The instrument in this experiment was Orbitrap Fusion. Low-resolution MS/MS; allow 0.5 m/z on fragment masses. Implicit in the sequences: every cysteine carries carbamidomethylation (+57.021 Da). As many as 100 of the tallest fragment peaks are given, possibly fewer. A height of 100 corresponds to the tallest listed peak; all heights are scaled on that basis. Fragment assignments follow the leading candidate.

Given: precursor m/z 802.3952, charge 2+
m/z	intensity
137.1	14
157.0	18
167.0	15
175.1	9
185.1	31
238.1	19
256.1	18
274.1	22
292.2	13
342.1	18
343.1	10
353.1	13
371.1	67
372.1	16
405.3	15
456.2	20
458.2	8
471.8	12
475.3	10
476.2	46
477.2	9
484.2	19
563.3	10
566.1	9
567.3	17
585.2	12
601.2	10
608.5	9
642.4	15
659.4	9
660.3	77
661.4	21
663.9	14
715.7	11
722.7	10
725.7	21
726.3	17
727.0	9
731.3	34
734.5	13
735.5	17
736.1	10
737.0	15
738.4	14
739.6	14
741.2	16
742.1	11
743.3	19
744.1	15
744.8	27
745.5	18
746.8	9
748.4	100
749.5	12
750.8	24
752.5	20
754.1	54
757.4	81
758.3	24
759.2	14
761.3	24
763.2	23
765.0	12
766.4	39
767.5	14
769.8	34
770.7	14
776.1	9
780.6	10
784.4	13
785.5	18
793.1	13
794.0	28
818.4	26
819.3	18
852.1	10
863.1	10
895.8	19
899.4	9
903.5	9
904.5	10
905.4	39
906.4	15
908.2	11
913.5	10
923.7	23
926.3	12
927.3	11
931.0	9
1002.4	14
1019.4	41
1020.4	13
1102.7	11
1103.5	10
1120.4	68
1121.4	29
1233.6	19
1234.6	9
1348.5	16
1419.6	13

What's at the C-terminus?
Lysine (K)

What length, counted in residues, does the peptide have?
Residues: 16.

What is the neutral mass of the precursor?
By the relation M = (m/z − 1.00728) × 2, M is 1602.776 Da.

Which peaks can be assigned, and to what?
{"y2 +HK[+8.0142]": 292.2, "y4 +PS": 476.2, "y5 +S": 563.3, "y6 +P": 660.3, "y7 +A": 731.3, "y8 +S": 818.4, "y9 +S": 905.4, "y10 +N": 1019.4, "y11 +T": 1120.4, "y12 +L": 1233.6, "y13 +D": 1348.5, "y14 +A": 1419.6, "y15^2 +S": 754.1, "b2 +PS": 185.1, "b3 +A": 256.1, "b4 +D": 371.1, "b5 +L": 484.2, "b6 +T": 585.2, "y1-H2O": 137.1, "y2-H2O": 274.1, "y4-H2O": 458.2, "y10-NH3": 1002.4, "b2-H2O": 167.0, "b3-H2O": 238.1, "b4-H2O": 353.1, "b6-H2O": 567.3, "b10-H2O": 926.3, "a2": 157.0, "a5": 456.2, "b4 13C": 372.1, "y4 13C": 477.2, "y6 13C": 661.4, "y8 13C": 819.3, "y9 13C": 906.4, "y10 13C": 1020.4, "y11 13C": 1121.4, "y12 13C": 1234.6}

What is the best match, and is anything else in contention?
PSADLTNSSAPSPSHK[+8.0142] [0.99]

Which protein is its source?
Serine/threonine-protein kinase MARK2 (MARK2, Q7KZI7), residues 379 to 394.

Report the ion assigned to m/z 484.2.
The peak at m/z 484.2 is b5: the first 5 residues (PSADL), charge 1+.

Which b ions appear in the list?
b2, b3, b4, b5 and b6.

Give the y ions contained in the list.
y2, y4, y5, y6, y7, y8, y9, y10, y11, y12, y13, y14 and y15.